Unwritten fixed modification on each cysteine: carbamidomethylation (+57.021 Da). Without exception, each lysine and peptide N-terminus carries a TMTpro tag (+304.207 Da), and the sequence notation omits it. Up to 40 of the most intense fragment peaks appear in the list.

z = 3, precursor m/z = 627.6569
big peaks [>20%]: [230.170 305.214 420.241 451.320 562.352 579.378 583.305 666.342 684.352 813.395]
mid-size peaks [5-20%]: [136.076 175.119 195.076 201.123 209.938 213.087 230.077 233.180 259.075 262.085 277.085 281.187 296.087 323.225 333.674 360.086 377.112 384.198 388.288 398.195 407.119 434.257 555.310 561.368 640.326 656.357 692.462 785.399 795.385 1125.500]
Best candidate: DYTEM(ox)NDLQK, high
Mass error: +0.3 ppm | Share of listed intensity explained: 74% | Cleavages seen: 7 of 9 | Protein: Glutathione peroxidase 1 (Gpx1, P04041) | Protein positions: 53-62 | Protein's organism: Rattus norvegicus | Observed mass: 1879.949 Da | Order not fixed by the main ion series: M5-D7
Peak labels:
136.076 → immonium Y
230.077 → internal ND
259.075 → internal EM(ox)-H2O
262.085 → internal M(ox)N
277.085 → internal EM(ox)
305.214 → intact tag
377.112 → internal M(ox)ND
420.241 → b1
451.320 → y1
555.310 → a2
561.368 → y2-H2O
562.352 → y2-NH3
579.378 → y2
583.305 → b2
656.357 → a3
666.342 → b3-H2O
684.352 → b3
692.462 → y3
785.399 → a4
795.385 → b4-H2O
813.395 → b4
1125.500 → b7-CH4SO

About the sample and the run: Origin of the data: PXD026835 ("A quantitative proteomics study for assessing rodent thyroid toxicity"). The sample was taken from Rattus norvegicus. Sample details: strain: Wistar (RjHan:WI), male; material: liver; fraction: 2. Digest: trypsin. Setup: Q Exactive HF, HCD.